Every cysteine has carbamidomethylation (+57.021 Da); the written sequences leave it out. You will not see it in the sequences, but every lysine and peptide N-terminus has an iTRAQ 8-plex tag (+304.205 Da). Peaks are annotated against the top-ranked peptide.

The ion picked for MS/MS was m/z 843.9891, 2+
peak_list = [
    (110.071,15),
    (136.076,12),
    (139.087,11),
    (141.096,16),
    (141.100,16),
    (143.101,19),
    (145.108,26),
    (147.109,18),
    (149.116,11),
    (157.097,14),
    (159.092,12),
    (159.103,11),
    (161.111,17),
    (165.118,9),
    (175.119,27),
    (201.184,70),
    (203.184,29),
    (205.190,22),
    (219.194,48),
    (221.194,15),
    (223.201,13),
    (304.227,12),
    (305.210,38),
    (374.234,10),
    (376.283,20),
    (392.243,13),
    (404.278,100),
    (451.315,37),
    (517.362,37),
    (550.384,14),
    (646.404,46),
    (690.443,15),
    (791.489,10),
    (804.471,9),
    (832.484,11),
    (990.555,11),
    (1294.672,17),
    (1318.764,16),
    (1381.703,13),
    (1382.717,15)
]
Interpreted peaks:
404.278 → b1
646.404 → b3
305.210 → whole tag
517.362 → b2
451.315 → y1
376.283 → a1
690.443 → y4-CH4SO
550.384 → y2
159.092 → Imm-W
832.484 → b4
990.555 → b6
791.489 → y5-CH4SO
Suggested sequence: VLEWTGM[Oxidation]VK
Conf.: 0.99
Close rivals: nothing close
Mods: oxidation on M7
Molecular formula: C63[13C]14H127N17[15N]2O20S
Calculated monoisotopic mass: 1685.9636 Da
Error: +0.0 ppm
Explained intensity: 40%
Cleavages seen: 7 of 8
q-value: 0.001
Measured neutral mass: 1685.964 Da
Stretches of unproven order: T5-G6

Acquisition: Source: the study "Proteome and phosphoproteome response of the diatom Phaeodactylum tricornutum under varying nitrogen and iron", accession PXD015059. The biological source of the sample is Phaeodactylum tricornutum. Conditions of this sample: material: cells. The digestion used trypsin. The mass spectrometer was LTQ Orbitrap Velos.